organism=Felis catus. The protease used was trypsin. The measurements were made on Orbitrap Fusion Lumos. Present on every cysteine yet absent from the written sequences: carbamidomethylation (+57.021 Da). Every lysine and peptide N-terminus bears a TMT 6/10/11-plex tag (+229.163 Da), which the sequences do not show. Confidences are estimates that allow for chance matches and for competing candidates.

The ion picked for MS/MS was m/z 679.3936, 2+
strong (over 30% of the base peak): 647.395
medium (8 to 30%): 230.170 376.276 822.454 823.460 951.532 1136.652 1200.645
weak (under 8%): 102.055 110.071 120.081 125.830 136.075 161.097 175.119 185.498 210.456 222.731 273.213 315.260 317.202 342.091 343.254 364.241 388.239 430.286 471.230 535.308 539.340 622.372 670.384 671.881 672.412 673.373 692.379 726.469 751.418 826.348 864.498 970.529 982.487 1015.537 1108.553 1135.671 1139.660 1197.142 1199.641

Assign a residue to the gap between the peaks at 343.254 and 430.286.
For a gap of 87.032, the match is serine (S), with residue mass 87.032.

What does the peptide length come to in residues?
7 residues.

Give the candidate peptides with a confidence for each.
ISLEM[Oxidation]YK
Assignment confidence: 0.98
Close rivals: none

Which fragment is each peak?
ion	m/z
immonium E	102.055
immonium Y	136.075
tag ion	230.170
a1	315.260
b1	343.254
y1	376.276
b2	430.286
y2	539.340
y3-CH4SO	622.372
parent-CH4SO++	647.395
parent-H2O++	670.384
b4	672.412
y4-CH4SO	751.418
y5-CH4SO	864.498
y6-CH4SO	951.532
y6	1015.537

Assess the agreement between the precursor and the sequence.
Calculation gives m/z 679.3937, hence an error of -0.2 ppm.

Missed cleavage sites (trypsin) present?
None present.

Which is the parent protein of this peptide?
Sushi domain-containing protein (A0ABI7W889), residues 172 to 178.